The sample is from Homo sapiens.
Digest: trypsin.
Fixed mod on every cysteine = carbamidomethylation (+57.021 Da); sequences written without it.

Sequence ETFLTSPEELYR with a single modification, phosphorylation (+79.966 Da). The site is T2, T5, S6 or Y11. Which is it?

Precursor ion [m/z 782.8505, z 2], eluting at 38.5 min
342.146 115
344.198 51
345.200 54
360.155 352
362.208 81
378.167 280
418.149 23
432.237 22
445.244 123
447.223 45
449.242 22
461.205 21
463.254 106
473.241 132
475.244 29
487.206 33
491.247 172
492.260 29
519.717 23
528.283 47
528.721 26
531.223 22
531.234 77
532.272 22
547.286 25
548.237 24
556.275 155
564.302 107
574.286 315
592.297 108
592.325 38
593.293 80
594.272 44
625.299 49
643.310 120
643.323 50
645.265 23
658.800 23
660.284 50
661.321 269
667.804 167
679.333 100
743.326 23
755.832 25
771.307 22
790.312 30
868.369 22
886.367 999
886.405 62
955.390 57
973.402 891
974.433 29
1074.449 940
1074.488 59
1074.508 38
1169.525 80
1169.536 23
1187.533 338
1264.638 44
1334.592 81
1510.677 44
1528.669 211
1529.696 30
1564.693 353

The modified site is Y11, giving ETFLTSPEELY(ph)R. Agreement with y3 at 531.234, b6 at 679.333 and y6 at 886.367 is found for Y11 but not for S6. Ion(s) b5 at 592.297, y6 at 886.367 and y7 at 973.402: match for Y11, no match for T5. y6 at 886.367, y7 at 973.402 and y8 at 1074.449: consistent with Y11, not with T2.

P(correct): 0.99
Interpreted peaks: 418.15 -> y2, 531.23 -> y3, 660.28 -> y4, 886.37 -> y6, 973.40 -> y7, 487.21 -> y7++, 1074.45 -> y8, 1187.53 -> y9, 594.27 -> y9++, 1334.59 -> y10, 667.80 -> y10++, 378.17 -> b3, 491.25 -> b4, 592.30 -> b5, 679.33 -> b6, 771.31 -> y5-H2O, 868.37 -> y6-H2O, 955.39 -> y7-H2O, 528.72 -> y8-H2O++, 1169.53 -> y9-H2O, 658.80 -> y10-H2O++, 360.16 -> b3-H2O, 473.24 -> b4-H2O, 574.29 -> b5-H2O, 661.32 -> b6-H2O, 463.25 -> a4, 564.30 -> a5, 1564.69 -> precursor, 344.20 -> TFL-H2O internal, 362.21 -> TFL internal, 449.24 -> FLTS internal